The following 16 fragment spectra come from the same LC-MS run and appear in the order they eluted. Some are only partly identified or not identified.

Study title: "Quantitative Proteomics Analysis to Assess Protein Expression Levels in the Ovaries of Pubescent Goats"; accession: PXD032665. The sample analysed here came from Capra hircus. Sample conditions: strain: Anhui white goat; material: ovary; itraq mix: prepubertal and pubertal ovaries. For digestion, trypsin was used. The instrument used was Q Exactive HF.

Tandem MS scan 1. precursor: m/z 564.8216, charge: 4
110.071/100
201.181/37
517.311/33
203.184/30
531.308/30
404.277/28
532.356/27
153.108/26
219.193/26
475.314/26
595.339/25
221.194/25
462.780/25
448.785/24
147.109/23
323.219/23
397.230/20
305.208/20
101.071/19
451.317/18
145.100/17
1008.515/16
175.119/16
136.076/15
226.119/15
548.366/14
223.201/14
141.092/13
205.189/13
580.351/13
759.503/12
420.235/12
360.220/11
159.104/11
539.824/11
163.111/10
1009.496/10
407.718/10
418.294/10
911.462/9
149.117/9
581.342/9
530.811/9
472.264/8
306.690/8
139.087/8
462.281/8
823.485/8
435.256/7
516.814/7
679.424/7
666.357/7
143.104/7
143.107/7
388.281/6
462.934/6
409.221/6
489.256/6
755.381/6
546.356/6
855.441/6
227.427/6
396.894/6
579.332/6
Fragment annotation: 175.119 y1 +R, 409.221 y3 +SF, 579.332 y5 +AV, 666.357 y6 +S, 911.462 y9 +GST, 1008.515 y10 +P, 404.277 b1 +[iTRAQ8plex]-V, 475.314 b2 +A, 306.690 b3^2 +H, 407.718 b5^2 +SD, 110.071 imm H
Candidate: [iTRAQ8plex]-VAHSDK[iTRAQ8plex]PGSTSAVSFR at M+2
How sure: probable, 90%
Alternative assignments: n/a
Modified residues: an iTRAQ 8-plex tag on the N-terminus and an iTRAQ 8-plex tag on K6
Intensity explained: 23%
Bond coverage: 10 of 15
Order not fixed by the main ion series: S4-D5, G8-T10, A12-V13, S14-F15

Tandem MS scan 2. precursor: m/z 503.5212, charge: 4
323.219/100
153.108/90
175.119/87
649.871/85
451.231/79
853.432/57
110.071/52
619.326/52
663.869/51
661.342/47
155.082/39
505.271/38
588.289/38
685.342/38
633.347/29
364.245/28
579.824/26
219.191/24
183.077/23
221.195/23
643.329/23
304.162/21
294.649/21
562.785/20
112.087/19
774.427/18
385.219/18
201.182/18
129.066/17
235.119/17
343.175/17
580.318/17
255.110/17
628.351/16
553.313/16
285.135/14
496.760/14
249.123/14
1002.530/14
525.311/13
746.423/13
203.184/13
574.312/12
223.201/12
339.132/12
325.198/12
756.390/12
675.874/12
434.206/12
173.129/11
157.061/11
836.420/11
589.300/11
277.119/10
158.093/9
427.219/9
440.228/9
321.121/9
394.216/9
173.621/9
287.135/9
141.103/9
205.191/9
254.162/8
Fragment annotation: 175.119 y1 +R, 304.162 y2 +E, 451.231 y3 +F, 588.289 y4 +H, 294.649 y4^2, 685.342 y5 +P, 343.175 y5^2, 853.432 y7 +PA, 427.219 y7^2, 505.271 y8^2 +R, 562.785 y9^2 +D, 619.326 y10^2 +I, 675.874 y11^2 +L, 574.312 b3 +[iTRAQ8plex]-Q[Ammonia-loss]AS, 661.342 b4 +S, 774.427 b5 +L, 579.824 b8^2 +IDR, 628.351 b9^2 +P, 663.869 b10^2 +A, 158.093 y1-NH3, 287.135 y2-NH3, 434.206 y3-NH3, 496.760 y8-NH3^2, 643.329 b4-H2O, 633.347 a4, 235.119 int PH, 249.123 int FE-CO, 254.162 int RP, 277.119 int FE, 285.135 int HF, 325.198 int RPA, 385.219 int IDR, 440.228 int DRPA, 110.071 imm H, 112.087 imm R-NH3
Candidate: [iTRAQ8plex]-Q[Ammonia-loss]ASSLIDRPAPHFER
How sure: likely, 70%
Alternative assignments: n/a

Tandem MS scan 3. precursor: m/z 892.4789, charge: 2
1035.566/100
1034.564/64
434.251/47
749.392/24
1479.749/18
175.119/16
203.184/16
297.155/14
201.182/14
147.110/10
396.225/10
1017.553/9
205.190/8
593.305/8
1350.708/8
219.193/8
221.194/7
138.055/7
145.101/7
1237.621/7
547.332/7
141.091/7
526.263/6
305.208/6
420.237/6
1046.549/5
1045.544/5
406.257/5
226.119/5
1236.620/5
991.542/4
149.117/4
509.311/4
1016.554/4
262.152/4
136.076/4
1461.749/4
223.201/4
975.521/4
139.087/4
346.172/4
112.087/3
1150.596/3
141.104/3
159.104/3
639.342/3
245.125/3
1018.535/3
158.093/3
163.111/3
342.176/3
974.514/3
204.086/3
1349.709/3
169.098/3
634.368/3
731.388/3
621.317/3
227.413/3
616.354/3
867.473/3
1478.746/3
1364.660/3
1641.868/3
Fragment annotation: 175.119 y1 +R, 262.152 y2 +S, 526.263 y4 +YT, 639.342 y5 +I, 1034.564 y10, 1236.620 y12 +SD, 1349.709 y13 +L, 434.251 b1 +[iTRAQ8plex]-E, 547.332 b2 +L, 634.368 b3 +S, 749.392 b4 +D, 974.514 b7 +PAG, 1045.544 b8 +A, 158.093 y1-NH3, 245.125 y2-NH3, 346.172 y3-NH3, 396.225 y7-H2O^2, 1016.554 y10-H2O, 1017.553 y10-NH3, 616.354 b3-H2O, 731.388 b4-H2O, 406.257 a1, 169.098 int PA, 226.119 int PAG, 297.155 int PAGA, 509.311 int PAGAVI, 112.087 imm R-NH3, 136.076 imm Y, 975.521 b7 isotope, 1035.566 y10 isotope, 1046.549 b8 isotope, 1237.621 y12 isotope, 1350.708 y13 isotope
Candidate: [iTRAQ8plex]-ELSDPAGAVIYTSR at M+1
How sure: confident, 99%
Alternative assignments: n/a
Modified residues: an iTRAQ 8-plex tag on the N-terminus
Intensity explained: 68%
Bond coverage: 10 of 13
Order not fixed by the main ion series: P5-G7, Y11-T12

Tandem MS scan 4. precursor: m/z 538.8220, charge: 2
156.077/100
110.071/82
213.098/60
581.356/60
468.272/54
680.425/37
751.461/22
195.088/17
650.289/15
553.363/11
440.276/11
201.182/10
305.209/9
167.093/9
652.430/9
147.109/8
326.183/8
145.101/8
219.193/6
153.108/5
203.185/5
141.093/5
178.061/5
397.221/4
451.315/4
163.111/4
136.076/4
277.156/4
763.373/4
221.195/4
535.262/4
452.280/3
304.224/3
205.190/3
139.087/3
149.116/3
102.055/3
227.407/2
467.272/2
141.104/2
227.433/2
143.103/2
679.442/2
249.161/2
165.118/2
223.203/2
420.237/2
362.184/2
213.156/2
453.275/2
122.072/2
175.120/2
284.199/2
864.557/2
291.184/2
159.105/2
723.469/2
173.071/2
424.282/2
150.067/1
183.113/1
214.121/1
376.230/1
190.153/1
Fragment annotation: 156.077 y1 +H, 213.098 y2 +G, 326.183 y3 +L, 397.221 y4 +A, 468.272 b1 +[iTRAQ8plex]-Y, 581.356 b2 +L, 680.425 b3 +V, 751.461 b4 +A, 864.557 b5 +L, 195.088 y2-H2O, 440.276 a1, 553.363 a2, 652.430 a3, 723.469 a4, 284.199 int LVA, 110.071 imm H, 136.076 imm Y
Candidate: [iTRAQ8plex]-YLVALGH
How sure: confident, 98%
Alternative assignments: n/a
Modified residues: an iTRAQ 8-plex tag on the N-terminus
Intensity explained: 74%
Bond coverage: 6 of 6
Order not fixed by the main ion series: none

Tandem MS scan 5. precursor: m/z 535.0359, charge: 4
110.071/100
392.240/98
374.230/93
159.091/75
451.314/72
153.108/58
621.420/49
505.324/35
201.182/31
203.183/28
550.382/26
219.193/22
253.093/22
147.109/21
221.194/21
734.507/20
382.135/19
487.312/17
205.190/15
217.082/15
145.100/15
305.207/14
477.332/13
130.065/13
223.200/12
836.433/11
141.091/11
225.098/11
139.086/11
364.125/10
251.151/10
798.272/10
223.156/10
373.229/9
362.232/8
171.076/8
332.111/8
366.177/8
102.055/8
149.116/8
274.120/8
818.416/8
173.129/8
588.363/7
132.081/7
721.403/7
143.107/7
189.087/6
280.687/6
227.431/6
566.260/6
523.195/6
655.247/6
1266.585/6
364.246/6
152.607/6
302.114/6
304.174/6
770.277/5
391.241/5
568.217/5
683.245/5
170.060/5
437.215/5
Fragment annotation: 451.314 y1 +K[iTRAQ8plex], 550.382 y2 +V, 621.420 y3 +A, 734.507 y4 +L, 392.240 b1 +[iTRAQ8plex]-S, 505.324 b2 +L, 721.403 b4 +TN[Deamidated], 836.433 b5 +D, 1266.585 b8 +WED, 487.312 b2-H2O, 588.363 b3-H2O, 818.416 b5-H2O, 364.246 a1, 477.332 a2, 189.087 int TN[Deamidated]-CO, 217.082 int TN[Deamidated], 223.156 int HL-CO, 225.098 int DH-CO, 251.151 int HL, 253.093 int DH, 302.114 int DW, 364.125 int EDH-H2O, 366.177 int DHL, 382.135 int EDH, 437.215 int DHLA, 102.055 imm E, 110.071 imm H, 159.091 imm W
Candidate: [iTRAQ8plex]-SLTN[Deamidated]DWEDHLAVK[iTRAQ8plex]
How sure: confident, 98%
Alternative assignments: n/a
Modified residues: an iTRAQ 8-plex tag on the N-terminus, deamidation on N4 and an iTRAQ 8-plex tag on K13
Intensity explained: 57%
Bond coverage: 9 of 12
Order not fixed by the main ion series: T3-N4, W6-D8

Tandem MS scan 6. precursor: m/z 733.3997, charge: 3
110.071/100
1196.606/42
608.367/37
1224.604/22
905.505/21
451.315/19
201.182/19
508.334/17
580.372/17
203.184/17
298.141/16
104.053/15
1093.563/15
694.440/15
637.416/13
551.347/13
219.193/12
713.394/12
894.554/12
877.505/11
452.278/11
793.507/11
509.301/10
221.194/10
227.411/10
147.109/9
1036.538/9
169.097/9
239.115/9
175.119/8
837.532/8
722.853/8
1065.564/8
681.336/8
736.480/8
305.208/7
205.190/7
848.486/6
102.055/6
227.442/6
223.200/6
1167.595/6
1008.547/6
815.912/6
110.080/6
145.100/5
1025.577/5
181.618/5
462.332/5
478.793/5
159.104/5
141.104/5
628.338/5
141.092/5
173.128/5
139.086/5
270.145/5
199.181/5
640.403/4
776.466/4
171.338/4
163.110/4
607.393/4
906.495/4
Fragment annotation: 451.315 y1 +K[iTRAQ8plex], 637.416 y3 +SV, 736.480 y4 +V, 837.532 y5 +T, 452.278 b1 +[iTRAQ8plex]-F, 551.347 b2 +V, 905.505 b5 +PAE[Carbamidomethyl], 1036.538 b6 +M, 1093.563 b7 +G, 1224.604 b8 +M, 681.336 b9^2 +H, 478.793 y6-H2O^2, 722.853 b10-H2O^2, 815.912 b12-H2O^2, 877.505 a5, 1008.547 a6, 1065.564 a7, 1196.606 a8, 104.053 imm M, 110.071 imm H
Candidate: [iTRAQ8plex]-FVPAE[Carbamidomethyl]MGMHTVSVK[iTRAQ8plex]
How sure: possible, 40%
Alternative assignments: [iTRAQ8plex]-FVPAEM[Carbamidomethyl]GMHTVSVK[iTRAQ8plex], unlikely, 5%
Positional isomers that this scan does not fully resolve.

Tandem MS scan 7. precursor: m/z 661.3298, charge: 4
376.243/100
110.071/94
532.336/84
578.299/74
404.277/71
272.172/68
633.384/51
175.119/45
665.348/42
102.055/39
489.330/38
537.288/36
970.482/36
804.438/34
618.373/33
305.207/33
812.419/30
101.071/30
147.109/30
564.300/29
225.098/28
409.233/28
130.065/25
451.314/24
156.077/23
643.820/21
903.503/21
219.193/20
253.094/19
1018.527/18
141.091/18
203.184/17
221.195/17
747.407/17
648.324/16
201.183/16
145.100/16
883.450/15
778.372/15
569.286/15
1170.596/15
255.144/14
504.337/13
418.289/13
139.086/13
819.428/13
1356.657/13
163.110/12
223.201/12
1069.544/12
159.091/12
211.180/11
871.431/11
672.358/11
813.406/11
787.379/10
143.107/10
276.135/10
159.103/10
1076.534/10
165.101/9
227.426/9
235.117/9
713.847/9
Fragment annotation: 175.119 y1 +R, 272.172 y2 +P, 409.233 y3 +H, 537.288 y4 +Q, 665.348 y5 +Q, 812.419 y6 +F, 883.450 y7 +A, 970.482 y8 +S, 1069.544 y9 +V, 1170.596 y10 +T, 1356.657 y11 +W, 376.243 b1 +[iTRAQ8plex]-A, 489.330 b2 +I, 618.373 b3 +E, 747.407 b4 +E, 804.438 b5 +G, 903.503 b6 +V, 1018.527 b7 +N[Deamidated], 578.299 b8^2 +H, 643.820 b9^2 +M, 787.379 b11^2 +WT, 255.144 y2-NH3, 648.324 y5-NH3, 569.286 b8-H2O^2, 778.372 b11-H2O^2, 871.431 b13-H2O^2, 225.098 int N[Deamidated]H-CO, 235.117 int HP, 253.094 int N[Deamidated]H, 276.135 int FQ, 101.071 imm Q, 102.055 imm E, 110.071 imm H, 159.091 imm W
Candidate: [iTRAQ8plex]-AIEEGVN[Deamidated]HMWTVSAFQQHPR
How sure: confident, 98%
Alternative assignments: n/a
Modified residues: an iTRAQ 8-plex tag on the N-terminus and deamidation on N7
Intensity explained: 61%
Bond coverage: 19 of 19
Order not fixed by the main ion series: none

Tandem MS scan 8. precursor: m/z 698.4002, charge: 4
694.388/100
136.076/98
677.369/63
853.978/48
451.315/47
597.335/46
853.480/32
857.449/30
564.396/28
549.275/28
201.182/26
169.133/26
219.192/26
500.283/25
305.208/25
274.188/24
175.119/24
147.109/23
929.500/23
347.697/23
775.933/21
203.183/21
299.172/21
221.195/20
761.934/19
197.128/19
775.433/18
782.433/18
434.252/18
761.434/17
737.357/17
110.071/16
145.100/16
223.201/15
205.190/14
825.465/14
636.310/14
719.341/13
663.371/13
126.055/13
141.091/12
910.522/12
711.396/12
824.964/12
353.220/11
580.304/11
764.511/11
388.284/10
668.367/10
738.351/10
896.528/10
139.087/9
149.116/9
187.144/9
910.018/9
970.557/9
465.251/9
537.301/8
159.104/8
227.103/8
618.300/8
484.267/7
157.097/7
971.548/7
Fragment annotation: 175.119 y1 +R, 274.188 y2 +V, 500.283 y4 +PE, 597.335 y5 +P, 299.172 y5^2, 694.388 y6 +P, 347.697 y6^2, 857.449 y7 +Y, 434.252 b1 +[iTRAQ8plex]-E, 549.275 b2 +D, 636.310 b3 +S, 737.357 b4 +T, 677.369 b7^2 +PSK[iTRAQ8plex], 775.433 b9^2 +PV, 824.964 b10^2 +V, 853.480 b11^2 +G, 910.018 b12^2 +I, 580.304 y5-NH3, 618.300 b3-H2O, 719.341 b4-H2O, 668.367 b7-H2O^2, 157.097 int VG, 169.133 int PV-CO, 197.128 int PV, 227.103 int PE, 353.220 int PVVG, 136.076 imm Y, 775.933 b9^2 isotope, 825.465 b10^2 isotope, 853.978 b11^2 isotope, 910.522 b12^2 isotope
Candidate: [iTRAQ8plex]-EDSTPSK[iTRAQ8plex]PVVGIIYPPPEVR at M+2
How sure: confident, 99%
Alternative assignments: n/a
Modified residues: an iTRAQ 8-plex tag on the N-terminus and an iTRAQ 8-plex tag on K7
Intensity explained: 61%
Bond coverage: 15 of 19
Organism: Capra hircus
Order not fixed by the main ion series: P5-K7, P8-V9, P17-E18

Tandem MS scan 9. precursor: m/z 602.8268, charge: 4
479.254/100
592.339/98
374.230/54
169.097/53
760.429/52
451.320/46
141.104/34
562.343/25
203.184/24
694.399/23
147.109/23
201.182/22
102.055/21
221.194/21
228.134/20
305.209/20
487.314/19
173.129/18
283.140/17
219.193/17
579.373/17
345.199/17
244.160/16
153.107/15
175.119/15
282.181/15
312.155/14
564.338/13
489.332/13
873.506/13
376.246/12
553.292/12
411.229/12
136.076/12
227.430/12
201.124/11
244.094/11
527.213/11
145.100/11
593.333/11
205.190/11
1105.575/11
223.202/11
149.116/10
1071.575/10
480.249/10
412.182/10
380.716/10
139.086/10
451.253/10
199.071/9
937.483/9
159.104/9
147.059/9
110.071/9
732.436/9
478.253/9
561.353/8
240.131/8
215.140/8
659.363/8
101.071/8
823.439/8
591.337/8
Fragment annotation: 451.320 y1 +K[iTRAQ8plex], 579.373 y2 +Q, 694.399 y3 +D, 823.439 y4 +E, 937.483 y5 +N, 1105.575 y7 +PA, 553.292 y7^2, 479.254 b1 +[iTRAQ8plex]-C[Propionamide], 592.339 b2 +I, 760.429 b4 +PA, 873.506 b5 +L, 562.343 y2-NH3, 1071.575 b7-H2O, 564.338 a2, 732.436 a4, 282.181 int IPA, 283.140 int PAN, 412.182 int PANE, 101.071 imm Q, 102.055 imm E, 305.209 whole tag
Candidate: [iTRAQ8plex]-C[Propionamide]IPALESITPANEDQK[iTRAQ8plex]
How sure: probable, 90%
Alternative assignments: n/a
Modified residues: an iTRAQ 8-plex tag on the N-terminus, propionamide on C1 and an iTRAQ 8-plex tag on K16
Intensity explained: 45%
Bond coverage: 10 of 15
Order not fixed by the main ion series: P3-A4, E6-T9, P10-A11

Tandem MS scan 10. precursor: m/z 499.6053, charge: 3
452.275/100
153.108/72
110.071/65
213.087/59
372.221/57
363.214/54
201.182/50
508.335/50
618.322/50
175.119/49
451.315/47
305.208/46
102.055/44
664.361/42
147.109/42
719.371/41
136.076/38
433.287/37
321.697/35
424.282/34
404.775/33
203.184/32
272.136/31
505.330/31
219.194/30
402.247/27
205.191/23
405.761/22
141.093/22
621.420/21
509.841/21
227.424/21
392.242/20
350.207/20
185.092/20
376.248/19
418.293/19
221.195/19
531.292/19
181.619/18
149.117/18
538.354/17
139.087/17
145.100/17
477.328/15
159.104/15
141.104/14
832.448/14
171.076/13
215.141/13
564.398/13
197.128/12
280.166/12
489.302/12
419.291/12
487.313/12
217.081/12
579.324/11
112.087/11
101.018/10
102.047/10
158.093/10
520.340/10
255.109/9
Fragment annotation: 175.119 y1 +R, 402.247 y3 +LN, 531.292 y4 +E, 618.322 y5 +S, 719.371 y6 +T, 832.448 y7 +L, 452.275 b1 +[iTRAQ8plex]-F, 664.361 b3 +PD, 158.093 y1-NH3, 272.136 y2-NH3, 424.282 a1, 102.055 imm E, 112.087 imm R-NH3
Candidate: [iTRAQ8plex]-FPDLTSELNR at M+1
How sure: confident, 99%
Alternative assignments: n/a
Modified residues: an iTRAQ 8-plex tag on the N-terminus
Intensity explained: 26%
Bond coverage: 7 of 9
Organism: Capra hircus
Order not fixed by the main ion series: P2-D3, L8-N9

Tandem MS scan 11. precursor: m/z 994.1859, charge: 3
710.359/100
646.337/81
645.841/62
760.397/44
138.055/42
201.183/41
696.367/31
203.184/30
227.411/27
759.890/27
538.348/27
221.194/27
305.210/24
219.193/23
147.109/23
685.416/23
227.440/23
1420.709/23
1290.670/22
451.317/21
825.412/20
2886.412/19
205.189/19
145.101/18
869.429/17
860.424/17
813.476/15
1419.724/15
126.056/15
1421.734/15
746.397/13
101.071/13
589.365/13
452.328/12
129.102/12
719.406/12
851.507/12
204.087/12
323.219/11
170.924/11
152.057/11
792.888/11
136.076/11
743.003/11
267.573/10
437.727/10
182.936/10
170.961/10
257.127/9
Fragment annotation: 451.317 y1 +K[iTRAQ8plex], 538.348 y2 +S, 685.416 y3 +F, 813.476 y4 +Q, 589.365 b2 +[iTRAQ8plex]-QR, 1290.670 b9, 645.841 b9^2, 1419.724 b10 +E, 710.359 b10^2, 759.890 b11^2 +V, 825.412 b12^2 +M, 719.406 b3-NH3, 860.424 b13-NH3^2, 101.071 imm Q, 305.210 whole tag, 646.337 b9^2 isotope, 760.397 b11^2 isotope
Candidate: [iTRAQ8plex]-QRFPLGGDDEVMSSTLQQFSK[iTRAQ8plex] at M+2
How sure: probable, 85%
Alternative assignments: n/a
Modified residues: an iTRAQ 8-plex tag on the N-terminus and an iTRAQ 8-plex tag on K21
Intensity explained: 49%
Bond coverage: 9 of 20
Order not fixed by the main ion series: Q1-R2, F3-D9, S13-Q17

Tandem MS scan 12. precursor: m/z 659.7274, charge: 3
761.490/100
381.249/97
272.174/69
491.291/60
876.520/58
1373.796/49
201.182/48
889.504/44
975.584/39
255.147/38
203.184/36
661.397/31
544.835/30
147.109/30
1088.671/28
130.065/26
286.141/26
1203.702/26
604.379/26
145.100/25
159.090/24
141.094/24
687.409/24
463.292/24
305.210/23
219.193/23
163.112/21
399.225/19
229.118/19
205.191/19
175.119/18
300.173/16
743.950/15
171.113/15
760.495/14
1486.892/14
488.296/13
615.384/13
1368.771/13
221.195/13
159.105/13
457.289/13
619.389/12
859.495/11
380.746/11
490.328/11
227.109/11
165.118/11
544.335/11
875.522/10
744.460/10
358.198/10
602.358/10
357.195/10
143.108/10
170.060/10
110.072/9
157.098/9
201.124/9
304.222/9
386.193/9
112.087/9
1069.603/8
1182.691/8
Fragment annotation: 175.119 y1 +R, 272.174 y2 +P, 761.490 y4 +GK[iTRAQ8plex], 381.249 y4^2, 876.520 y5 +N[Deamidated], 975.584 y6 +V, 488.296 y6^2, 1088.671 y7 +L, 544.835 y7^2, 1203.702 y8 +D, 602.358 y8^2, 1373.796 y10 +GL, 687.409 y10^2, 1486.892 y11 +I, 743.950 y11^2, 491.291 b1 +[iTRAQ8plex]-W, 604.379 b2 +I, 661.397 b3 +G, 889.504 b5 +LD, 255.147 y2-NH3, 744.460 y4-NH3, 859.495 y5-NH3, 463.292 a1, 171.113 int IG, 201.124 int LD-CO, 229.118 int LD, 286.141 int GLD, 399.225 int IGLD, 490.328 int GK[iTRAQ8plex], 112.087 imm R-NH3, 159.090 imm W, 305.210 whole tag
Candidate: [iTRAQ8plex]-WIGLDLVN[Deamidated]GK[iTRAQ8plex]PR
How sure: confident, 99%
Alternative assignments: n/a
Modified residues: an iTRAQ 8-plex tag on the N-terminus, deamidation on N8 and an iTRAQ 8-plex tag on K10
Intensity explained: 66%
Bond coverage: 10 of 11
Organism: Capra hircus
Order not fixed by the main ion series: G9-K10

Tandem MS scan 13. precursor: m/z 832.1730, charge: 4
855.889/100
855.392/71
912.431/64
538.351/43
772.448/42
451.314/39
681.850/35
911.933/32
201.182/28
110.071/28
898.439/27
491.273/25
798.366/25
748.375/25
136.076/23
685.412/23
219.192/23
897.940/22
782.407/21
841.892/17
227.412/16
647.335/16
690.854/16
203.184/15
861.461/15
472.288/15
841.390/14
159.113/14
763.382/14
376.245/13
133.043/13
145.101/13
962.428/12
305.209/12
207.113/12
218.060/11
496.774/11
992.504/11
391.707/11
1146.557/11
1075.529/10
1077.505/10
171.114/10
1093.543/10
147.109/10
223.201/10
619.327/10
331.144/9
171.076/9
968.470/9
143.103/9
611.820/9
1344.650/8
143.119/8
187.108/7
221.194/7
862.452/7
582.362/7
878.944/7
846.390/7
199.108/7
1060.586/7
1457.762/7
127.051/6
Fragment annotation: 451.314 y1 +K[iTRAQ8plex], 538.351 y2 +S, 685.412 y3 +F, 772.448 y4 +S, 376.245 b1 +[iTRAQ8plex]-A, 491.273 b2 +D, 619.327 b3 +Q, 748.375 b4 +E, 861.461 b5 +L, 992.504 b6 +M, 1093.543 b7 +T, 798.366 b11^2, 855.392 b12^2 +N, 911.933 b13^2 +I, 968.470 b14^2 +I, 1344.650 y21-H2O^2, 1075.529 b7-H2O, 846.390 b12-H2O^2, 331.144 int IC[Carbamidomethyl]G, 110.071 imm H, 133.043 imm C(cam), 136.076 imm Y, 305.209 whole tag, 855.889 b12^2 isotope, 912.431 b13^2 isotope
Candidate: [iTRAQ8plex]-ADQELMTYSHDNIIC[Carbamidomethyl]GITSVSFSK[iTRAQ8plex] at M+1
How sure: confident, 99%
Alternative assignments: n/a
Modified residues: an iTRAQ 8-plex tag on the N-terminus, carbamidomethylation on C15 and an iTRAQ 8-plex tag on K24
Intensity explained: 57%
Bond coverage: 15 of 23
Order not fixed by the main ion series: Y8-D11, C15-V20

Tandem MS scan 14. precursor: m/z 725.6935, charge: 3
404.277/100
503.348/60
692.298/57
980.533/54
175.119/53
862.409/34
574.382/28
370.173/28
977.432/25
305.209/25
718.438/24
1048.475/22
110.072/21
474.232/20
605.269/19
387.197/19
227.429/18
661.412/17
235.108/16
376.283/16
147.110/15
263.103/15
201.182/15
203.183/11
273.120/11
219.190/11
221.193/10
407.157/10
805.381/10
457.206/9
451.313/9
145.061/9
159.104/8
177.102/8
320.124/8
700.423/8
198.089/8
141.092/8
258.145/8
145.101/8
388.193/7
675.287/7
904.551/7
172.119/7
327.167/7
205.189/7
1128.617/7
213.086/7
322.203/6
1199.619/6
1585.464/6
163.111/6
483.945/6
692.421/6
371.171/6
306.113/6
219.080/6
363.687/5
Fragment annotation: 175.119 y1 +R, 387.197 y3 +PD, 474.232 y4 +S, 605.269 y5 +M, 692.298 y6 +S, 805.381 y7 +I, 862.409 y8 +G, 977.432 y9 +N[Deamidated], 1048.475 y10 +A, 404.277 b1 +[iTRAQ8plex]-V, 503.348 b2 +V, 574.382 b3 +A, 661.412 b4 +S, 718.438 b5 +G, 980.533 b7 +FD, 273.120 y2-NH3, 370.173 y3-NH3, 457.206 y4-NH3, 675.287 y6-NH3, 700.423 b5-H2O, 376.283 a1, 145.061 int SG, 213.086 int PD, 219.080 int SM, 235.108 int FD-CO, 258.145 int VAS, 263.103 int FD, 306.113 int SMS, 320.124 int GFD, 407.157 int SGFD
Candidate: [iTRAQ8plex]-VVASGFDFAN[Deamidated]GISMSPDR
How sure: probable, 90%
Alternative assignments: n/a
Modified residues: an iTRAQ 8-plex tag on the N-terminus and deamidation on N10
Intensity explained: 73%
Bond coverage: 15 of 17
Order not fixed by the main ion series: F6-D7, P16-D17

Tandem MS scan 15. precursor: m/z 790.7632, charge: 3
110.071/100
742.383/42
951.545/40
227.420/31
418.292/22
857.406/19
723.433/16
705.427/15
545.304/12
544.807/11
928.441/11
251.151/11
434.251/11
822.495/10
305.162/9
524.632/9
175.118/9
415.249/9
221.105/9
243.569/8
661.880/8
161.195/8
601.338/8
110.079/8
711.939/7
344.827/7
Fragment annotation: 175.118 y1 +R, 742.383 y6, 857.406 y7 +N[Deamidated], 928.441 y8 +A, 418.292 b1 +[iTRAQ8plex]-L, 723.433 b4 +FGT, 822.495 b5 +V, 951.545 b6 +E, 544.807 b7^2 +H, 601.338 b8^2 +L, 305.162 y2-NH3, 705.427 b4-H2O, 110.071 imm H, 545.304 b7^2 isotope
Candidate: [iTRAQ8plex]-LFGTVEHLQLAN[Deamidated]SYGLFR
How sure: probable, 90%
Alternative assignments: n/a
Modified residues: an iTRAQ 8-plex tag on the N-terminus and deamidation on N12
Intensity explained: 72%
Bond coverage: 10 of 17
Order not fixed by the main ion series: F2-T4, Q9-L10, S13-F17

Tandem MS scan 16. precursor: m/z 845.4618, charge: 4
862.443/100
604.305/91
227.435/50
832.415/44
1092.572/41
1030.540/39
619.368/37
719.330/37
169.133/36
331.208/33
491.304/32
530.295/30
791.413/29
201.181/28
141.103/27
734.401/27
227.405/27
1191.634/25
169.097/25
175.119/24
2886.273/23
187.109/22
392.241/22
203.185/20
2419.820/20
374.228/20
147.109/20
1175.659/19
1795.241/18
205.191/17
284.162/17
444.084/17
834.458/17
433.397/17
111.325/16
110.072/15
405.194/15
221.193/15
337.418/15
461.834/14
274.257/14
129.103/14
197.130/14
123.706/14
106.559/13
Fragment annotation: 175.119 y1 +R, 331.208 y3 +GV, 604.305 y6 +GSE, 719.330 y7 +D, 832.415 y8 +I, 1092.572 y10 +FL, 1191.634 y11 +V, 392.241 b1 +[iTRAQ8plex]-S, 491.304 b2 +V, 619.368 b3 +Q, 734.401 b4 +N[Deamidated], 791.413 b5 +G, 862.443 b6 +A, 1030.540 b8 +PA, 834.458 a6, 141.103 int AP-CO, 169.097 int AP, 169.133 int PV-CO, 187.109 int VS, 197.130 int PV, 284.162 int PVS
Candidate: [iTRAQ8plex]-SVQN[Deamidated]GAPAPVSVEK[iTRAQ8plex]DVVFLIDGSEGVR
How sure: confident, 99%
Alternative assignments: n/a
Modified residues: an iTRAQ 8-plex tag on the N-terminus, deamidation on N4 and an iTRAQ 8-plex tag on K14
Intensity explained: 61%
Bond coverage: 14 of 26
Order not fixed by the main ion series: P7-A8, P9-V16, F18-L19, G22-E24, G25-V26